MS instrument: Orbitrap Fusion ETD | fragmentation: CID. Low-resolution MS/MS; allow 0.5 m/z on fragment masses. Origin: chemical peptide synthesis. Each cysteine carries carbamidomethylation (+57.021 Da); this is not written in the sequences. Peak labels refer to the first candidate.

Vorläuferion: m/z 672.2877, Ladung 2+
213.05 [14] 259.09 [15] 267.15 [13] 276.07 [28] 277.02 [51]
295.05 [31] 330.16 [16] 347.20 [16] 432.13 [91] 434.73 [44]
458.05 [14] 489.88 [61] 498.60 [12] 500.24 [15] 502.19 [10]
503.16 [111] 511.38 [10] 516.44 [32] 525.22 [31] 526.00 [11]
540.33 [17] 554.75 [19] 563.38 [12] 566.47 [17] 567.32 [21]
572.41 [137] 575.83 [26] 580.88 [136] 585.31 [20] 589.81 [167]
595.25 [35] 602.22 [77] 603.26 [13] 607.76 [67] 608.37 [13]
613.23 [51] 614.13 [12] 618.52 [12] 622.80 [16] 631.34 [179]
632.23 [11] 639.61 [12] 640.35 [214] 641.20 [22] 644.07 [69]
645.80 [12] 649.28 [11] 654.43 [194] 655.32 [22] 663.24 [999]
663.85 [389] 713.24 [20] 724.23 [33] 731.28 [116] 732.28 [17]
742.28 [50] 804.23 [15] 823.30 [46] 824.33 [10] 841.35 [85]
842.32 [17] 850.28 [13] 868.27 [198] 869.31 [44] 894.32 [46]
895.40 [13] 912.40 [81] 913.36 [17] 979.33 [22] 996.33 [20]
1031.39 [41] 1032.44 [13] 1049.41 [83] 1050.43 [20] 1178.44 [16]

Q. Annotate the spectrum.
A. 295.05 = y2, 432.13 = y3, 503.16 = y4, 602.22 = y5, 731.28 = y6, 868.27 = y7, 434.73 = y7^2, 572.41 = y9^2, 607.76 = y10^2, 613.23 = b5, 742.28 = b6, 841.35 = b7, 912.40 = b8, 1049.41 = b9, 525.22 = b9^2, 589.81 = b10^2, 277.02 = y2-H2O, 713.24 = y6-H2O, 979.33 = y8-NH3, 595.25 = b5-H2O, 724.23 = b6-H2O, 823.30 = b7-H2O, 894.32 = b8-H2O, 1031.39 = b9-H2O, 580.88 = b10-H2O^2, 663.24 = parent-H2O^2, 603.26 = y5 13C, 614.13 = b5 13C, 732.28 = y6 13C, 842.32 = b7 13C, 869.31 = y7 13C, 913.36 = b8 13C, 1050.43 = b9 13C

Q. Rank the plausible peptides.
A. EAFQHEVAHEM(ox) (very strong, 99%)

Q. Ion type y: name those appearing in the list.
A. y2, y3, y4, y5, y6, y7, y9 and y10.

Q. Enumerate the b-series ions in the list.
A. b5, b6, b7, b8, b9 and b10.